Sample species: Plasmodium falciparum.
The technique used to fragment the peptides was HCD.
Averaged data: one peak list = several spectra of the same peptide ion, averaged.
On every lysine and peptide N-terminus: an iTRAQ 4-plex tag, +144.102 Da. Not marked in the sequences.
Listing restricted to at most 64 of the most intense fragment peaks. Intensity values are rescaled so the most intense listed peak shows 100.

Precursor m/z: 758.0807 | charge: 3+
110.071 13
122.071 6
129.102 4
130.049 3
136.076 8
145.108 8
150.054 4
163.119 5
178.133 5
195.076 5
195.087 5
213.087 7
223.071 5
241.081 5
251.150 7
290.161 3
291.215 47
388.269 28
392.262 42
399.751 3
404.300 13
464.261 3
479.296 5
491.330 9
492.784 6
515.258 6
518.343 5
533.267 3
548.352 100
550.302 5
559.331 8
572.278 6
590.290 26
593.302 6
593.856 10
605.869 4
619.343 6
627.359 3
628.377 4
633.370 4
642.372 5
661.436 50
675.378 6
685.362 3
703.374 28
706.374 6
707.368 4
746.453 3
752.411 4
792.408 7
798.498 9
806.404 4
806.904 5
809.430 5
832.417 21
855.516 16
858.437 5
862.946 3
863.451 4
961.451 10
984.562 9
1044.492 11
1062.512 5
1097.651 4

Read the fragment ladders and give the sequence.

The uncharged mass of the precursor at m/z 758.0807 (3+) is 2271.220 Da.

With water plus a proton (19.018) as the starting point, the y ladder from the C-terminus reads:
y1 291.215: +272.197 = K(+144.10)
y2 392.262: +101.047 = T
y3 491.330: +99.068 = V
y4 548.352: +57.022 = G
y5 661.436: +113.084 = L/I
y6 798.498: +137.062 = H
y7 855.516: +57.018 = G
y8 984.562: +129.046 = E
y9 1097.651: +113.089 = L/I
Delta mass, final y ion to intact peptide (MH+): 1174.58 = an unread stretch

Starting from a proton (1.007), the b series reads from the N-terminus:
b? 533.267: +532.260 = an unread stretch
b? 590.290: +57.023 = G
b? 703.374: +113.084 = L/I
b? 832.417: +129.043 = E
b? 961.451: +129.034 = E
b? 1062.512: +101.061 = T

From b 1062.512, y 1097.651 and the neutral mass: 113.07 = L/I

Result: (532.260 Da)GLEETLLEGHLGVTK, incomplete where a mass is shown. I and L are not distinguished.

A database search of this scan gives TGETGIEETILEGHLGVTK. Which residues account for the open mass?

532.260 Da is (itraq4)-TGET, whose residues add up to 532.261.
Its calculated mass is 2271.220 Da, and the precursor gives 2271.220.

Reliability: 0.99
Identified fragments:
y1	291.215
y2	392.262
y3	491.330
y4	548.352
y5	661.436
y6	798.498
y6^2+	399.751
y7	855.516
y8	984.562
y8^2+	492.784
y9	1097.651
y10^2+	605.869
b4	533.267
b5	590.290
b6	703.374
b7	832.417
b8	961.451
b9	1062.512
b14^2+	806.404
b15^2+	862.946
b4-H2O	515.258
b5-H2O	572.278
b6-H2O	685.362
b9-H2O	1044.492
a6	675.378
parent-NH3^3+	752.411
internal-GH	195.087
internal-HL	251.150
immonium H	110.071
tag ion	145.108
b14^2+ iso1	806.904
b15^2+ iso1	863.451